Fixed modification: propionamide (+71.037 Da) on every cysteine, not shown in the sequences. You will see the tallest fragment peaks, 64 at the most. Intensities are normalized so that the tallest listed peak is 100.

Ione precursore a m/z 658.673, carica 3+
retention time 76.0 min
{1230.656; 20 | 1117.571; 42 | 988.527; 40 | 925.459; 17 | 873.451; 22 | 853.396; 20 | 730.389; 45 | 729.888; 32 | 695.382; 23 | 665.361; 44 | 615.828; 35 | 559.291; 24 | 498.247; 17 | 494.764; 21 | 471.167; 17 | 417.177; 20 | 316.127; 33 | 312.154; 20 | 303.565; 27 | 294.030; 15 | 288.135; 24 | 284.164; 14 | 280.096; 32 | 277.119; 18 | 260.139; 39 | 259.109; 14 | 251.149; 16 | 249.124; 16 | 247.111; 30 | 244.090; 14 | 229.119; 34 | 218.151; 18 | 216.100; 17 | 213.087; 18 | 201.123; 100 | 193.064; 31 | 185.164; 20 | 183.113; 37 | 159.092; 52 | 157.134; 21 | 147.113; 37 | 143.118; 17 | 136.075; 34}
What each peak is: 147.113 -> y1 +K; 988.527 -> y9; 494.764 -> y9 2+; 1117.571 -> y10 +E; 559.291 -> y10 2+; 1230.656 -> y11 +L; 615.828 -> y11 2+; 665.361 -> y12 2+ +V; 729.888 -> y13 2+ +E; 873.451 -> y15 2+ +TW; 229.119 -> b2 +EV; 312.154 -> b3-H2O; 201.123 -> a2; 260.139 -> internal-TW-CO; 288.135 -> internal-TW; 316.127 -> internal-WE; 417.177 -> internal-TWE; 159.092 -> imm. W; 730.389 -> y13 2+ isotope
Matches:
* EVTWEVLEGDVEKEALK (confidence 0.90)
Monoisotopic mass: 1972.9993 Da; Share of listed intensity explained: 58%; Cleavages seen: 7 of 16; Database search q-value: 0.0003; Protein: Lupus La protein homolog (SSB, P10881); Location: 300-316; Protein's organism: Bos taurus; Measured neutral mass: 1972.997 Da; Order not shown by the fragments: E1-V2, T3-W4, G9-L16

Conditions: This sample is of Bos taurus origin. Sample details: strain: German Holstein; material: kidney cortex and medulla; medium: total mixed ration, 15% crude protein. The digestion used trypsin. Spectra from Q Exactive HF.